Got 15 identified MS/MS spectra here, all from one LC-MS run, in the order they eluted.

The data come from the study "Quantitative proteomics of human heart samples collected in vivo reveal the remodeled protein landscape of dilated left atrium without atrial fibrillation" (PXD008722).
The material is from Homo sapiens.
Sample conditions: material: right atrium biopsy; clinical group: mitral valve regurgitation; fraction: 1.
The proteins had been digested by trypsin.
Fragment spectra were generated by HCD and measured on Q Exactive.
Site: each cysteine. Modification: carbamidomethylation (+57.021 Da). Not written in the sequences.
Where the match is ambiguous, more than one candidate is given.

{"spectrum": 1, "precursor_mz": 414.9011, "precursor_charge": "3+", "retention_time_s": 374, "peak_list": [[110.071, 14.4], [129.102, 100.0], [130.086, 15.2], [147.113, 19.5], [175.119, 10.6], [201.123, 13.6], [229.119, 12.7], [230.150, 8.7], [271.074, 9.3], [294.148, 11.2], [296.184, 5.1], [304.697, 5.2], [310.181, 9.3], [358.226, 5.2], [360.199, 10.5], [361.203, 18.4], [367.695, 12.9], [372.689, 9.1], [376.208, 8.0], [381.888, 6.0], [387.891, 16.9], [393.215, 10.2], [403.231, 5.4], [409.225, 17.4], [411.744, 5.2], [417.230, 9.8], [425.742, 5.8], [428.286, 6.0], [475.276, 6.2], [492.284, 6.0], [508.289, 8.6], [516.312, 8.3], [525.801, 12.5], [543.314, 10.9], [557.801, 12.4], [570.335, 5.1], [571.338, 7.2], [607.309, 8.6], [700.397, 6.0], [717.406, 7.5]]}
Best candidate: KKIEHDVVM(ox)K
Confidence: secure
Molecular formula: C54H95N15O16S
Precursor error: +1.0 ppm
Backbone bonds with an ion: 8 of 9
Protein: Leydig cell tumor 10 kDa protein homolog (C19orf53, Q9UNZ5)
Residues: 59-68
Order not fixed by the main ion series: I3-E4
Fragment ions: 110.07 is immonium H | 129.10 is b2++ | 130.09 is y1-NH3+ | 147.11 is y1+ | 230.15 is y2-CH4SO+ | 294.15 is y2+ | 310.18 is b5-NH3++ | 367.70 is b6-NH3++ | 372.69 is y6++ | 376.21 is b6++ | 393.22 is y3+ | 409.23 is p-NH3+++ | 417.23 is b7-NH3++ | 425.74 is b7++ | 428.29 is y4-CH4SO+ | 475.28 is b8++ | 492.28 is y4+ | 508.29 is internal KIEH | 525.80 is y9-CH4SO++ | 543.31 is y5-CH4SO+ | 557.80 is y9++ | 607.31 is y5+

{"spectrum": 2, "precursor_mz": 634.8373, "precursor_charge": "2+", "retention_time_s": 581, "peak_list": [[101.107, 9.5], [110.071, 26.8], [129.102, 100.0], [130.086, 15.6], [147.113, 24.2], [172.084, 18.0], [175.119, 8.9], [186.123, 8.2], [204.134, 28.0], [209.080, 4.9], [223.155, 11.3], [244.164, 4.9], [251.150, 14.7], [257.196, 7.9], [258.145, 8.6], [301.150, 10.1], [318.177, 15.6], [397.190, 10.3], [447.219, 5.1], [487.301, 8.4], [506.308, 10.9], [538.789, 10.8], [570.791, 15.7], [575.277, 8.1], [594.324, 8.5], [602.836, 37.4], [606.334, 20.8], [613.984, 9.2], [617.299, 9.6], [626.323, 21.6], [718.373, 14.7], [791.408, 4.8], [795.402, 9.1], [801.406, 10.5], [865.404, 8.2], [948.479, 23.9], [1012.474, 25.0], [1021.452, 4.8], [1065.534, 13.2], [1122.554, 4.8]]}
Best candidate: KKFM(ox)GTELNGK
Confidence: secure
Molecular formula: C55H93N15O17S
Precursor error: +0.5 ppm
Backbone bonds with an ion: 7 of 10
Protein: D-3-phosphoglycerate dehydrogenase (PHGDH, O43175)
Residues: 136-146
Order not fixed by the main ion series: G5-L8
Fragment ions: 101.11 is a1+ | 129.10 is y1-H2O+ | 130.09 is y1-NH3+ | 147.11 is y1+ | 186.12 is y2-H2O+ | 204.13 is y2+ | 257.20 is b2+ | 301.15 is y3-NH3+ | 318.18 is y3+ | 487.30 is b4-CH4SO+ | 538.79 is y10-CH4SO++ | 570.79 is y10++ | 602.84 is p-CH4SO++ | 626.32 is p-NH3++ | 718.37 is y7+ | 801.41 is y8-CH4SO+ | 865.40 is y8+ | 948.48 is y9-CH4SO+ | 1012.47 is y9+ | 1065.53 is b9+ | 1122.55 is b10+

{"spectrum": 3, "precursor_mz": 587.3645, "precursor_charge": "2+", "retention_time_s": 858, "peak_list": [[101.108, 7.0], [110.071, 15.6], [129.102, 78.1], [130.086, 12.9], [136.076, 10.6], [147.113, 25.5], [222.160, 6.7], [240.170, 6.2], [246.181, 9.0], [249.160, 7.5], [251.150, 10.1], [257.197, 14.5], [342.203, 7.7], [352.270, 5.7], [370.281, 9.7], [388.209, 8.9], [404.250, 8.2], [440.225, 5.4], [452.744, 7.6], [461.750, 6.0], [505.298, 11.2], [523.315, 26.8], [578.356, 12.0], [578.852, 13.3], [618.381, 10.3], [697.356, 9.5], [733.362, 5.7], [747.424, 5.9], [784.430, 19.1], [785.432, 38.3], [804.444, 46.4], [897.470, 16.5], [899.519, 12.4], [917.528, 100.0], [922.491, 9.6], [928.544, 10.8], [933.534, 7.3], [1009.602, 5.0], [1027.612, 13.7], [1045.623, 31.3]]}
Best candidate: KKLGELTGTVK
Confidence: secure
Molecular formula: C52H96N14O16
Precursor error: +1.3 ppm
Backbone bonds with an ion: 9 of 10
Protein: Mitochondrial import inner membrane translocase subunit TIM44 (TIMM44, O43615)
Residues: 120-130
Order not fixed by the main ion series: G8-T9
Fragment ions: 101.11 is a1+ | 129.10 is y1-H2O+ | 130.09 is y1-NH3+ | 147.11 is y1+ | 240.17 is b2-NH3+ | 246.18 is y2+ | 257.20 is b2+ | 352.27 is b3-H2O+ | 370.28 is b3+ | 404.25 is y4+ | 505.30 is y5+ | 523.32 is y10++ | 578.36 is p-H2O++ | 578.85 is p-NH3++ | 618.38 is y6+ | 747.42 is y7+ | 804.44 is y8+ | 899.52 is y9-H2O+ | 917.53 is y9+ | 928.54 is b9+ | 1009.60 is b10-H2O+ | 1027.61 is b10+ | 1045.62 is y10+

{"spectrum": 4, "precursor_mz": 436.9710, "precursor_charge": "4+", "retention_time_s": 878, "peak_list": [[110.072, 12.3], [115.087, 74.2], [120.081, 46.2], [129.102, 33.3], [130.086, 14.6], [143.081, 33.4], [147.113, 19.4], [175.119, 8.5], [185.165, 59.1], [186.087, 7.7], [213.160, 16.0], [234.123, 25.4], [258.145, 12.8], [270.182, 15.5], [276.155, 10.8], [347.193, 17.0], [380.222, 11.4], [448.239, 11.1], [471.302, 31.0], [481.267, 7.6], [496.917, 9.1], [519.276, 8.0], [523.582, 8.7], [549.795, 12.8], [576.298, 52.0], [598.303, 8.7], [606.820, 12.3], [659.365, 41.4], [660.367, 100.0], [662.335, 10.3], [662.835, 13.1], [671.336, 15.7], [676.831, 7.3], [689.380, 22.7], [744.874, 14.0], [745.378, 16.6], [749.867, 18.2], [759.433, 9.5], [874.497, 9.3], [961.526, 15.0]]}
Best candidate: AANFENHSGKLGATAEK
Confidence: secure
Molecular formula: C74H117N23O26
Precursor error: +0.5 ppm
Backbone bonds with an ion: 14 of 16
Protein: Vinculin (VCL, P18206)
Residues: 630-646
Order not fixed by the main ion series: G9-K10
Fragment ions: 110.07 is immonium H | 115.09 is a2+ | 120.08 is immonium F | 129.10 is y1-H2O+ | 130.09 is y1-NH3+ | 143.08 is b2+ | 147.11 is y1+ | 186.09 is internal AN | 258.15 is y2-H2O+ | 276.16 is y2+ | 347.19 is y3+ | 448.24 is y4+ | 481.27 is y10++ | 496.92 is y14+++ | 519.28 is y5+ | 549.80 is y11++ | 576.30 is y6+ | 598.30 is y12-NH3++ | 606.82 is y12++ | 662.34 is y13-H2O++ | 662.84 is y13-H2O++ 13C | 671.34 is y13++ | 689.38 is y7+ | 744.87 is y14++ | 745.38 is y14++ 13C | 874.50 is y9+ | 961.53 is y10+

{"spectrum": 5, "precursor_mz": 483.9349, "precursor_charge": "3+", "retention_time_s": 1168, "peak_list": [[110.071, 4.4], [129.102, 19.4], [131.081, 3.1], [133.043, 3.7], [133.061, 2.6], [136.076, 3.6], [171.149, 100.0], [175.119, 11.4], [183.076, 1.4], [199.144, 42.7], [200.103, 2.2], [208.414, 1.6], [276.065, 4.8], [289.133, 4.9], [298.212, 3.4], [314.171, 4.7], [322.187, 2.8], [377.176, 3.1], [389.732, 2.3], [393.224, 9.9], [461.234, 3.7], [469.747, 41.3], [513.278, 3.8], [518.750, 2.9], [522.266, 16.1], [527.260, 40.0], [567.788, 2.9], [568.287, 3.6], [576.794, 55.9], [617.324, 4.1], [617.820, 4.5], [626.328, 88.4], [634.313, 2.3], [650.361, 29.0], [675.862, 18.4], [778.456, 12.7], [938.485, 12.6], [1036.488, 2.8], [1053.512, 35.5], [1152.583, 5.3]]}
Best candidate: VVVVDCKKEAFR
Confidence: secure
Molecular formula: C64H108N18O18S
Precursor error: +1.3 ppm
Backbone bonds with an ion: 11 of 11
Protein: Mitochondrial import inner membrane translocase subunit TIM50 (TIMM50, Q3ZCQ8)
Residues: 244-255
Order not fixed by the main ion series: none
Fragment ions: 133.04 is immonium C(cam) | 171.15 is a2+ | 175.12 is y1+ | 199.14 is b2+ | 276.07 is internal DC | 289.13 is internal CK | 298.21 is b3+ | 314.17 is internal VVD | 322.19 is y2+ | 389.73 is y6++ | 393.22 is y3+ | 461.23 is y7-NH3++ | 469.75 is y7++ | 518.75 is y8-NH3++ | 522.27 is y4+ | 527.26 is y8++ | 567.79 is y9-H2O++ | 568.29 is y9-NH3++ | 576.79 is y9++ | 617.32 is y10-H2O++ | 617.82 is y10-NH3++ | 626.33 is y10++ | 650.36 is y5+ | 675.86 is y11++ | 778.46 is y6+ | 938.49 is y7+ | 1036.49 is y8-NH3+ | 1053.51 is y8+ | 1152.58 is y9+

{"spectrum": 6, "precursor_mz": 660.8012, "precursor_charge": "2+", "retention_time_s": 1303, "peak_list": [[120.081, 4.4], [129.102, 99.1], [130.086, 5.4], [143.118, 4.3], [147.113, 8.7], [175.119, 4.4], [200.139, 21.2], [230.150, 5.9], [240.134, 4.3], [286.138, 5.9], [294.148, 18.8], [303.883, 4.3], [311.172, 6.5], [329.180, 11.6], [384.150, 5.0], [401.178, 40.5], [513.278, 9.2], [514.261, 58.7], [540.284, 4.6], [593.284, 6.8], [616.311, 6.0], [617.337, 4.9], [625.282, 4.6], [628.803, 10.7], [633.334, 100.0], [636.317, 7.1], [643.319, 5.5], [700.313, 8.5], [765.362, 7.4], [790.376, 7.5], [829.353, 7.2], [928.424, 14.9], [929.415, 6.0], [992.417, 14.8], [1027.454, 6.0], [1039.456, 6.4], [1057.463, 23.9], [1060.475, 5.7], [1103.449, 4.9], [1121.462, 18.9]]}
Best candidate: AKEYECFVM(ox)K
Confidence: secure
Molecular formula: C58H89N13O18S2
Precursor error: -0.9 ppm
Backbone bonds with an ion: 8 of 9
Protein: Beta-taxilin (TXLNB, Q8N3L3)
Residues: 427-436
Order not fixed by the main ion series: F7-V8
Fragment ions: 120.08 is immonium F | 129.10 is y1-H2O+ | 130.09 is y1-NH3+ | 147.11 is y1+ | 200.14 is b2+ | 230.15 is y2-CH4SO+ | 294.15 is y2+ | 311.17 is b3-H2O+ | 329.18 is b3+ | 540.28 is y4+ | 593.28 is y9-CH4SO++ | 625.28 is y9++ | 628.80 is p-CH4SO++ | 636.32 is y5-CH4SO+ | 700.31 is y5+ | 765.36 is y6-CH4SO+ | 829.35 is y6+ | 928.42 is y7-CH4SO+ | 992.42 is y7+ | 1027.45 is b8+ | 1057.46 is y8-CH4SO+ | 1103.45 is y8-H2O+ | 1121.46 is y8+

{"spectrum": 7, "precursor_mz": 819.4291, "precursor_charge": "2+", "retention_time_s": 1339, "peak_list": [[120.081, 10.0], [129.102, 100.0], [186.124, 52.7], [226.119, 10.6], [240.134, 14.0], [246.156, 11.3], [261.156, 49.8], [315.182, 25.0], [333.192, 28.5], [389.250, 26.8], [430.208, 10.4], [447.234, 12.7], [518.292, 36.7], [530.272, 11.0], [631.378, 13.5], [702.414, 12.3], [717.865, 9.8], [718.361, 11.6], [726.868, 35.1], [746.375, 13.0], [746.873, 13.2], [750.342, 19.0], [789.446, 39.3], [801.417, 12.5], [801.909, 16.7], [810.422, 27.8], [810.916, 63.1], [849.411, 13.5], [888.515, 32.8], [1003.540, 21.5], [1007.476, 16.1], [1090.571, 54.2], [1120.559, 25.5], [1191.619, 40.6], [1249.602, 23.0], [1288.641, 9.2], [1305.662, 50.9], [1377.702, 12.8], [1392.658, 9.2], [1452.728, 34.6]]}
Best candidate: GKFNTSDVSAIEKNK
Confidence: secure
Molecular formula: C70H116N20O25
Precursor error: +1.0 ppm
Backbone bonds with an ion: 13 of 14
Protein: Hexokinase-1 (HK1, P19367)
Residues: 332-346
Order not fixed by the main ion series: G1-K2
Fragment ions: 120.08 is immonium F | 129.10 is y1-H2O+ | 186.12 is b2+ | 261.16 is y2+ | 315.18 is b3-H2O+ | 333.19 is b3+ | 389.25 is y3+ | 430.21 is b4-NH3+ | 447.23 is b4+ | 518.29 is y4+ | 530.27 is b5-H2O+ | 631.38 is y5+ | 702.41 is y6+ | 717.87 is y13-H2O++ | 718.36 is y13-NH3++ | 726.87 is y13++ | 746.38 is b14++ | 746.87 is b14++ 13C | 750.34 is b7+ | 789.45 is y7+ | 810.42 is p-H2O++ | 810.92 is p-NH3++ | 849.41 is b8+ | 888.52 is y8+ | 1003.54 is y9+ | 1007.48 is b10+ | 1090.57 is y10+ | 1120.56 is b11+ | 1191.62 is y11+ | 1249.60 is b12+ | 1288.64 is y12-NH3+ | 1305.66 is y12+ | 1377.70 is b13+ | 1452.73 is y13+

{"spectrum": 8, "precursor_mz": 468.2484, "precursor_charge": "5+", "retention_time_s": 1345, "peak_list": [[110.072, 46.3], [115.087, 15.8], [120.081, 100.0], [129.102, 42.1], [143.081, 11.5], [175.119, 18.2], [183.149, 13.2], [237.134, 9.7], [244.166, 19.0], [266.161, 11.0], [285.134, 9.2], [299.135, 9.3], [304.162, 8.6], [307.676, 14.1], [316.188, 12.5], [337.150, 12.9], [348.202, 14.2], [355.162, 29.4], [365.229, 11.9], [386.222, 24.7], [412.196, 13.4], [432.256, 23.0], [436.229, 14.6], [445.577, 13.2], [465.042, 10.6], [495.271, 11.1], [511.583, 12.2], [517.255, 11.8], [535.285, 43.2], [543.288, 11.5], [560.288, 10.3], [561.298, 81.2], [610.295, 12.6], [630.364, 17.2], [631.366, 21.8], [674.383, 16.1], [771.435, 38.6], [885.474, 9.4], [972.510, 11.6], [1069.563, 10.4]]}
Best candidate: KVHFFTQDHKPSNPLEKER
Confidence: secure
Molecular formula: C105H161N31O30
Precursor error: +1.3 ppm
Backbone bonds with an ion: 12 of 18
Protein: Protein phosphatase 1A (PPM1A, P35813)
Residues: 156-174
Order not fixed by the main ion series: K1-H3, T6-D8, H9-K10
Fragment ions: 110.07 is immonium H | 120.08 is immonium F | 175.12 is y1+ | 237.13 is internal VH | 266.16 is internal HK | 285.13 is internal HF | 299.14 is internal PSN | 304.16 is y2+ | 348.20 is b3-NH3+ | 365.23 is b3+ | 386.22 is y6++ | 432.26 is y3+ | 436.23 is b7-NH3++ | 445.58 is y11+++ | 495.27 is b4-NH3+ | 535.29 is y9++ | 543.29 is y4-H2O+ | 560.29 is y14+++ | 561.30 is y4+ | 674.38 is y5+ | 771.44 is y6+ | 885.47 is y7+ | 972.51 is y8+ | 1069.56 is y9+

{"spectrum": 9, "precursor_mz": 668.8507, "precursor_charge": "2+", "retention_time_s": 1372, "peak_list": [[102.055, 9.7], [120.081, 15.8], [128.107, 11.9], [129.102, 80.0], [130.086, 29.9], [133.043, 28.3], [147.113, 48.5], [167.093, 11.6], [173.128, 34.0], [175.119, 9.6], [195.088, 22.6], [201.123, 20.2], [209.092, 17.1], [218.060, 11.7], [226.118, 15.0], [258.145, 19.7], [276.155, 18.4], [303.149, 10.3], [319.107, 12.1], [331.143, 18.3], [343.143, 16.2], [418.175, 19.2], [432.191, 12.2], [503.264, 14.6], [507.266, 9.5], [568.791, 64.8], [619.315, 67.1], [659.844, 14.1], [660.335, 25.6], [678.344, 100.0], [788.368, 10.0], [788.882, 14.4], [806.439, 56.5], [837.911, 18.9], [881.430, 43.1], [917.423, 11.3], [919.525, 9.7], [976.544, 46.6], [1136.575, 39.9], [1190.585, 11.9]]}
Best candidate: VTCGIKPASFEK
Confidence: secure
Molecular formula: C59H97N15O18S
Precursor error: +0.9 ppm
Backbone bonds with an ion: 8 of 11
Protein: Serine/threonine-protein kinase WNK2 (WNK2, Q9Y3S1)
Residues: 409-420
Order not fixed by the main ion series: P7-F10
Fragment ions: 102.06 is immonium E | 120.08 is immonium F | 129.10 is y1-H2O+ | 130.09 is y1-NH3+ | 133.04 is immonium C(cam) | 147.11 is y1+ | 173.13 is a2+ | 201.12 is b2+ | 218.06 is internal CG | 258.15 is y2-H2O+ | 276.16 is y2+ | 319.11 is internal TCG | 331.14 is internal CGI | 343.14 is b3-H2O+ | 418.18 is b4+ | 432.19 is internal TCGI | 568.79 is y10++ | 619.32 is y11++ | 659.84 is p-H2O++ | 660.34 is p-NH3++ | 678.34 is y6+ | 806.44 is y7+ | 919.53 is y8+ | 976.54 is y9+ | 1136.58 is y10+ | 1190.59 is b11+

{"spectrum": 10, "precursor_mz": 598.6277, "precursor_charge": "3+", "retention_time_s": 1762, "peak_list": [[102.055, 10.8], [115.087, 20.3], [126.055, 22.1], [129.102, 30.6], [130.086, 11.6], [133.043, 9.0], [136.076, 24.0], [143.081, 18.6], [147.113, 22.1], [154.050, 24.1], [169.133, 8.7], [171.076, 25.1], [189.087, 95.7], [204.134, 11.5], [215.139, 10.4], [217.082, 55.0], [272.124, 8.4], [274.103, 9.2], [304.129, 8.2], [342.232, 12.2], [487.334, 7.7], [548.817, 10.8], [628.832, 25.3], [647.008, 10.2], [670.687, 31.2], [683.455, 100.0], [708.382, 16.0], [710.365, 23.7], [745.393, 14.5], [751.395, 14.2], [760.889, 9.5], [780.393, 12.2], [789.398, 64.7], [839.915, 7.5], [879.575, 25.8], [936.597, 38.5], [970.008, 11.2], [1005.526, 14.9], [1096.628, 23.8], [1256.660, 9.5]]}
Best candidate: SEGTYCCGPVPVRAIK
Confidence: secure
Molecular formula: C76H124N22O24S2
Precursor error: +0.7 ppm
Backbone bonds with an ion: 10 of 15
Protein: Protein-glutamine gamma-glutamyltransferase 2 (TGM2, P21980)
Residues: 365-380
Order not fixed by the main ion series: S1-E2, P9-V10, P11-V12, R13-I15
Fragment ions: 102.06 is immonium E | 129.10 is y1-H2O+ | 130.09 is y1-NH3+ | 133.04 is immonium C(cam) | 136.08 is immonium Y | 147.11 is y1+ | 189.09 is a2+ | 217.08 is b2+ | 274.10 is b3+ | 342.23 is y6++ | 487.33 is y4+ | 548.82 is y10++ | 628.83 is y11++ | 683.46 is y6+ | 710.37 is y12++ | 760.89 is y13++ | 780.39 is y14-H2O++ | 789.40 is y14++ | 879.58 is y8+ | 936.60 is y9+ | 1096.63 is y10+ | 1256.66 is y11+

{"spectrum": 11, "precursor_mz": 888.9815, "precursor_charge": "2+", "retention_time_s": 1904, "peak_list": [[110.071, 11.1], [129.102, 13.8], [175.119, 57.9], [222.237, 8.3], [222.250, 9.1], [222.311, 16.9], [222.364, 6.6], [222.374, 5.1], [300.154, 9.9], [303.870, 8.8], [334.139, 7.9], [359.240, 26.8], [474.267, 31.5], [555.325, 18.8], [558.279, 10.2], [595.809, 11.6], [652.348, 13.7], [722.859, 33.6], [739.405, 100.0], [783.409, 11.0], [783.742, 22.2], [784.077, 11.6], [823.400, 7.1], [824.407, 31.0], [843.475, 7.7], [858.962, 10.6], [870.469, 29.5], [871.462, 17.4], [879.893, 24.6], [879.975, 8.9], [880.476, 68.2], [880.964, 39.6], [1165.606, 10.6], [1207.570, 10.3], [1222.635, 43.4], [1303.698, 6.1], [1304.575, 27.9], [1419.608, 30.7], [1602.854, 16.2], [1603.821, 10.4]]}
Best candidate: VAEVRGPAHCLLLGER
Confidence: probable
Molecular formula: C76H129N25O22S
Precursor error: +1.1 ppm
Backbone bonds with an ion: 6 of 15
Protein: Nicotinate-nucleotide pyrophosphorylase [carboxylating] (QPRT, Q15274)
Residues: 87-102
Order not fixed by the main ion series: V1-E3, V4-R5, P7-L11, L13-E15
Fragment ions: 110.07 is immonium H | 175.12 is y1+ | 300.15 is b3+ | 474.27 is y4+ | 555.33 is b5+ | 595.81 is b11++ | 652.35 is b12++ | 739.41 is y13++ | 879.98 is p-H2O++ | 1165.61 is y10+ | 1222.64 is y11+ | 1303.70 is b12+ | 1602.85 is b15+

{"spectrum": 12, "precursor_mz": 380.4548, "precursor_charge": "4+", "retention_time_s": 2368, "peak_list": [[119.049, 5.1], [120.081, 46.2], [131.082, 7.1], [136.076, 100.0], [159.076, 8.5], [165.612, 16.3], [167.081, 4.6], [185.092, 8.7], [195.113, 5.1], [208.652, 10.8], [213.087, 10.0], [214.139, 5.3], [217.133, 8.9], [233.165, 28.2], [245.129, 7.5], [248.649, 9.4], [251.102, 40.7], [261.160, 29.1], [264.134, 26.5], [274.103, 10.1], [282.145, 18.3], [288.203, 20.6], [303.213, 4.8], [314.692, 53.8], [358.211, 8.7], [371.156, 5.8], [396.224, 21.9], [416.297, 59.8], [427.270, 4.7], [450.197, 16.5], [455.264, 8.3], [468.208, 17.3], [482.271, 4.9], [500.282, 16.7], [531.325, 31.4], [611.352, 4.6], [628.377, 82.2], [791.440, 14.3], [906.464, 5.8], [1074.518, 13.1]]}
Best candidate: LFPPSADYPDLRK
Confidence: secure
Molecular formula: C71H107N17O20
Precursor error: +1.5 ppm
Backbone bonds with an ion: 9 of 12
Protein: Creatine kinase S-type, mitochondrial (CKMT2, P17540)
Residues: 47-59
Order not fixed by the main ion series: L1-F2, S5-A6, R12-K13
Fragment ions: 120.08 is immonium F | 131.08 is internal SA-CO | 136.08 is immonium Y | 159.08 is internal SA | 167.08 is internal PS-H2O | 185.09 is internal PS | 195.11 is internal PP | 208.65 is y3++ | 213.09 is internal PD | 217.13 is internal FP-CO | 233.17 is a2+ | 245.13 is internal FP | 261.16 is b2+ | 264.13 is internal PPS-H2O | 274.10 is internal SAD | 282.15 is internal PPS | 303.21 is y2+ | 314.69 is y5++ | 358.21 is b3+ | 371.16 is internal PSAD | 396.22 is y6++ | 416.30 is y3+ | 427.27 is a4+ | 455.26 is b4+ | 468.21 is internal PPSAD | 482.27 is internal PDLR | 531.33 is y4+ | 611.35 is y5-NH3+ | 628.38 is y5+ | 791.44 is y6+ | 906.46 is y7+

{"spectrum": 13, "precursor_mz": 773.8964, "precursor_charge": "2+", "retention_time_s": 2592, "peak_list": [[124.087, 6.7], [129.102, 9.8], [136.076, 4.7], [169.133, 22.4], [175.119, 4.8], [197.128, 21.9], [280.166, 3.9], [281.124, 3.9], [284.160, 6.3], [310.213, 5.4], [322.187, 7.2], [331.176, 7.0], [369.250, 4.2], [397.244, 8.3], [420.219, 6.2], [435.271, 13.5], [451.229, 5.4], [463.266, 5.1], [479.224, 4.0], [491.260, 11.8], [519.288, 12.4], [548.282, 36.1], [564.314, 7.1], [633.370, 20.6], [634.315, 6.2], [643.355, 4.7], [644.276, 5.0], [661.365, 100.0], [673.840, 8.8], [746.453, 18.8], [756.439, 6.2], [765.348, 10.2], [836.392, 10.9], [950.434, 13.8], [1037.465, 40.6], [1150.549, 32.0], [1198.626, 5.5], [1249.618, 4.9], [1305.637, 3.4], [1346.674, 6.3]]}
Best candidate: ISPVLSNAMDVGSTR
Confidence: secure
Molecular formula: C64H111N19O23S
Precursor error: -2.5 ppm
Backbone bonds with an ion: 11 of 14
Protein: Coiled-coil domain-containing protein 141 (CCDC141, Q6ZP82)
Residues: 477-491
Order not fixed by the main ion series: I1-S2, G12-T14
Fragment ions: 175.12 is y1+ | 280.17 is b3-H2O+ | 284.16 is internal SPV | 310.21 is internal PVL | 369.25 is a4+ | 397.24 is b4+ | 420.22 is y4+ | 519.29 is y5+ | 634.32 is y6+ | 673.84 is y13++ | 765.35 is y7+ | 836.39 is y8+ | 950.43 is y9+ | 1037.47 is y10+ | 1150.55 is y11+ | 1249.62 is y12+ | 1346.67 is y13+

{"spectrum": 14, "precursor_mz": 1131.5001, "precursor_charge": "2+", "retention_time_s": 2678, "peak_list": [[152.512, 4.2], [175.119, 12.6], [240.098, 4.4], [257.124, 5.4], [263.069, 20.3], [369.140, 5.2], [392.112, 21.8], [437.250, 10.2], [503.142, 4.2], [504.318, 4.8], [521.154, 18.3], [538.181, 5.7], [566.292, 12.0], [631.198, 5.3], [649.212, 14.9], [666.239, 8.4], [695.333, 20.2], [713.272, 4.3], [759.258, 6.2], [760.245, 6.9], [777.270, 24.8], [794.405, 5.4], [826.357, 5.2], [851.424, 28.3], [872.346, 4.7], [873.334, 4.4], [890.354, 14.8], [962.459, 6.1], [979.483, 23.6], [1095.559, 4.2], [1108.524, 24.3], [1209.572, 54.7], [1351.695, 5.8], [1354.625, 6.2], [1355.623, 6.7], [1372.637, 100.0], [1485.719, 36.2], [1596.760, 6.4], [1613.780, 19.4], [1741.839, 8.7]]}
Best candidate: M(ox)DEEQQIYTEQGVEEYVR
Confidence: secure
Molecular formula: C95H144N24O38S
Precursor error: +2.8 ppm
Backbone bonds with an ion: 15 of 17
Protein: Cytosolic 5'-nucleotidase 1A (NT5C1A, Q9BXI3)
Residues: 64-81
Order not fixed by the main ion series: M1-D2, Y16-V17
Fragment ions: 175.12 is y1+ | 257.12 is internal QQ | 263.07 is b2+ | 392.11 is b3+ | 437.25 is y3+ | 503.14 is b4-H2O+ | 521.15 is b4+ | 566.29 is y4+ | 631.20 is b5-H2O+ | 649.21 is b5+ | 695.33 is y5+ | 713.27 is b6-CH4SO+ | 759.26 is b6-H2O+ | 760.25 is b6-NH3+ | 777.27 is b6+ | 794.41 is y6+ | 826.36 is b7-CH4SO+ | 851.42 is y7+ | 872.35 is b7-H2O+ | 873.33 is b7-NH3+ | 890.35 is b7+ | 962.46 is y8-NH3+ | 979.48 is y8+ | 1108.52 is y9+ | 1209.57 is y10+ | 1354.63 is y11-H2O+ | 1355.62 is y11-H2O+ 13C | 1372.64 is y11+ | 1485.72 is y12+ | 1596.76 is y13-NH3+ | 1613.78 is y13+ | 1741.84 is y14+

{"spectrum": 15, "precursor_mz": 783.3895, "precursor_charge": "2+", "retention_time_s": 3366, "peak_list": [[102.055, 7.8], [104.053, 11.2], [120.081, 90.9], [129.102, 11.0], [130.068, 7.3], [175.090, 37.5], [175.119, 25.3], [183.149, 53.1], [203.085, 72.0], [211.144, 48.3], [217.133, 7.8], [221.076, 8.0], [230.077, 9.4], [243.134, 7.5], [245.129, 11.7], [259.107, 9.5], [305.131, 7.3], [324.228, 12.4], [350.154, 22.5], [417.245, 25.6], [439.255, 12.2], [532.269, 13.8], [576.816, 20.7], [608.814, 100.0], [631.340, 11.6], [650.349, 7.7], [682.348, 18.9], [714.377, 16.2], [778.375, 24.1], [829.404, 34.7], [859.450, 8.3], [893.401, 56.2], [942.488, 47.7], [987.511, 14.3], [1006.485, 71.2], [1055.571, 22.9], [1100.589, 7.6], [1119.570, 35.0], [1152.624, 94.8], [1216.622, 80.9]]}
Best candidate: MAFPLLDM(ox)VDLER
Confidence: secure
Molecular formula: C69H112N16O21S2
Precursor error: +1.0 ppm
Backbone bonds with an ion: 10 of 12
Protein: Haloacid dehalogenase-like hydrolase domain-containing 5 (HDHD5, Q9BXW7)
Residues: 162-174
Order not fixed by the main ion series: M1-A2, L11-E12
Fragment ions: 102.06 is immonium E | 104.05 is immonium M | 120.08 is immonium F | 175.09 is a2+ | 175.12 is y1+ | 183.15 is internal PL-CO | 203.09 is b2+ | 211.14 is internal PL | 217.13 is internal FP-CO | 243.13 is internal LE | 245.13 is internal FP | 324.23 is internal PLL | 350.15 is b3+ | 417.25 is y3+ | 439.26 is internal PLLD | 532.27 is y4+ | 576.82 is y10-CH4SO++ | 608.81 is y10++ | 631.34 is y5+ | 650.35 is y11-CH4SO++ | 682.35 is y11++ | 714.38 is y6-CH4SO+ | 778.38 is y6+ | 829.40 is y7-CH4SO+ | 893.40 is y7+ | 942.49 is y8-CH4SO+ | 1006.49 is y8+ | 1055.57 is y9-CH4SO+ | 1119.57 is y9+ | 1152.62 is y10-CH4SO+ | 1216.62 is y10+